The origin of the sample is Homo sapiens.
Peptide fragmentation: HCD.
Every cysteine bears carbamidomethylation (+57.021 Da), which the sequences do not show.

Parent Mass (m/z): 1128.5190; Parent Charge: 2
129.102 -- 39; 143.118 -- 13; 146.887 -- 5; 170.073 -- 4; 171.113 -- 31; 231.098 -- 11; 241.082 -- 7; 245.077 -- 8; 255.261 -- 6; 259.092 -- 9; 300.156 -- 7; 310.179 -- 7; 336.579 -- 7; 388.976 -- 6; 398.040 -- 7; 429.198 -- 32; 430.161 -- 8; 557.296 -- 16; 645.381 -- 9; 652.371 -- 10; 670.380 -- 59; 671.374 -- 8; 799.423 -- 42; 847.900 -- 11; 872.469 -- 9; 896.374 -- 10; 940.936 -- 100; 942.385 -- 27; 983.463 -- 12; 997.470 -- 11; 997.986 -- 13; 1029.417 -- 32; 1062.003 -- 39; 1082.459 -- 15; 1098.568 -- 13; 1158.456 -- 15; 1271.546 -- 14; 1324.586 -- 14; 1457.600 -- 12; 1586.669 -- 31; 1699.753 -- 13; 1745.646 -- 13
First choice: AVEEKIEWLESHQDADIED
Confidence: 99%
Not ruled out: n/a
Calculated mass: 2255.0230 Da
Bond coverage: 14 of 18
Protein match: Endoplasmic reticulum chaperone BiP (HSPA5, P11021)
Location: 597-615
Order not shown by the fragments: A1-V2, H12-D14, A15-D16
Matched peaks:
| m/z | ion |
|---|---|
| 143.118 | a_2 |
| 171.113 | b_2 |
| 231.098 | internal-EE-CO |
| 241.082 | internal-EE-H2O |
| 245.077 | y_2-H2O |
| 259.092 | internal-EE |
| 300.156 | b_3 |
| 429.198 | b_4 |
| 557.296 | b_5 |
| 652.371 | b_6-H2O |
| 670.380 | b_6 |
| 799.423 | b_7 |
| 847.900 | b_14 2+ |
| 940.936 | b_16 2+ |
| 942.385 | y_8 |
| 997.470 | b_17 2+ |
| 1029.417 | y_9 |
| 1062.003 | b_18 2+ |
| 1098.568 | b_9 |
| 1158.456 | y_10 |
| 1271.546 | y_11 |
| 1457.600 | y_12 |
| 1586.669 | y_13 |
| 1699.753 | y_14 |